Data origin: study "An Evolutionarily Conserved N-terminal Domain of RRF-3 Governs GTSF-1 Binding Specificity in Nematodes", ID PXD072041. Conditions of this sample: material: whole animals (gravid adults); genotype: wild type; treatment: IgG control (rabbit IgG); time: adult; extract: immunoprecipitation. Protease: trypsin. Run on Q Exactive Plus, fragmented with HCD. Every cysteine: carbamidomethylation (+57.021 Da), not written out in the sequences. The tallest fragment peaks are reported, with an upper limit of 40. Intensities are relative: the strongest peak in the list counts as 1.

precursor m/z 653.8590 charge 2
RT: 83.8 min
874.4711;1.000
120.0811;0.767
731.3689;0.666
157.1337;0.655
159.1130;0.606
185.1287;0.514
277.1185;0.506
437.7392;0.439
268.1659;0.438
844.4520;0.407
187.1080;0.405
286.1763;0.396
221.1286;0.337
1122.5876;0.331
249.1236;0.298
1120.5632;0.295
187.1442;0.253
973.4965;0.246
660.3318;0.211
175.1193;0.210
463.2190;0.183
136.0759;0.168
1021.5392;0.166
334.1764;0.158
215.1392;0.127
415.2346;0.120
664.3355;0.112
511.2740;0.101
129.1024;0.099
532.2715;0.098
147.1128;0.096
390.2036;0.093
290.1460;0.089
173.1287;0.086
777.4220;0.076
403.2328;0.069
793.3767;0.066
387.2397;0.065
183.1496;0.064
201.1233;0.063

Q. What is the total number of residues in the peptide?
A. It contains 12 residues.

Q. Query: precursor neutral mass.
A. Neutral mass: 1305.703 Da; formula: (m/z − 1.00728) × 2.

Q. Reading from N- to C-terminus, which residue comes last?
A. It is lysine (K).

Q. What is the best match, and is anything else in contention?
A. AITFPLTGEMVK
Probability correct: 99%

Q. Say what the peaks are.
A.
120.0811	Imm-F
129.1024	y1-H2O
147.1128	y1
157.1337	a2
185.1287	b2
187.1442	IT-CO internal
215.1392	IT internal
221.1286	TF-CO internal
249.1236	TF internal
268.1659	b3-H2O
286.1763	b3
415.2346	b4-H2O
437.7392	y8++
511.2740	y9++
664.3355	y6
777.4220	y7
874.4711	y8
1021.5392	y9
1122.5876	y10
Likely co-fragmented peptide: SVFEIAQELDR (2+, m/z 653.83): y1 175.1193, b2 187.1080, y2 290.1460, b3 334.1764, y3 403.2328, b4 463.2190, y4 532.2715, y5 660.3318, y6 731.3689, y7 844.4520, y8 973.4965, y9 1120.5632